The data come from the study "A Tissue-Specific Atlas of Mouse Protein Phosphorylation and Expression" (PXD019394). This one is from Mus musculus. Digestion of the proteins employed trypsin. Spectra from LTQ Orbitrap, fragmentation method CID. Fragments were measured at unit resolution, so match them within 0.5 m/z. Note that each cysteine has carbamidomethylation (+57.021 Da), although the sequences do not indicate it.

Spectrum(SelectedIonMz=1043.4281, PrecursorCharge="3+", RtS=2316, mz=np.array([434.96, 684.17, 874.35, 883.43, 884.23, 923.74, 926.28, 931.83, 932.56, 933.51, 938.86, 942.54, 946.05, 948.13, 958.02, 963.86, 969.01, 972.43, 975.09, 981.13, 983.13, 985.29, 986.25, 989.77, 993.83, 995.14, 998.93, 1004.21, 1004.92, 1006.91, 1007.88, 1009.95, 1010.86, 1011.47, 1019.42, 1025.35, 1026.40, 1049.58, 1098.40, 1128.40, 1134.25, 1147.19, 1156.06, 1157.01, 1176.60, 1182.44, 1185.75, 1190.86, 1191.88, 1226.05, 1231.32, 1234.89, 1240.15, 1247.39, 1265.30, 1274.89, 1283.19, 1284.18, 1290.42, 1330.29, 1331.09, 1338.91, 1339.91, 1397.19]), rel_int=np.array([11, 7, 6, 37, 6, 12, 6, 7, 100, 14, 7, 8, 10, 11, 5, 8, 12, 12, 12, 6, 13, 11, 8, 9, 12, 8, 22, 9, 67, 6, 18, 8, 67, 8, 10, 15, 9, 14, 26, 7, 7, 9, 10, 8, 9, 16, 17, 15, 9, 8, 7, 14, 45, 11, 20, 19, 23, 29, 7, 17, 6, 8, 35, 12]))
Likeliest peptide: STFVQSPADACTPPDTSS[Phospho]AS[Phospho]EDEGSLRR
Probability correct: 0.15
Runners-up: STFVQSPADACTPPDTSS[Phospho]ASEDEGS[Phospho]LRR (0.15); STFVQSPADACTPPDTS[Phospho]SASEDEGS[Phospho]LRR (0.10); STFVQSPADACTPPDTS[Phospho]SAS[Phospho]EDEGSLRR (0.10)
The peaks do not settle the modification site.
Interpreted peaks under the best match: 1128.40 -> y9, 932.56 -> y16++, 983.13 -> y17++, 1098.40 -> y19++, 1156.06 -> y20++, 1240.15 -> y22++, 1397.19 -> y25++, 931.83 -> y25+++, 981.13 -> y26+++, 1049.58 -> y19-H3PO4++, 1290.42 -> b24-H2O++, 883.43 -> y16-H3PO4++ or y15++, 1182.44 -> y10-NH3 or y21-H2O++, 1010.86 -> p-H3PO4+++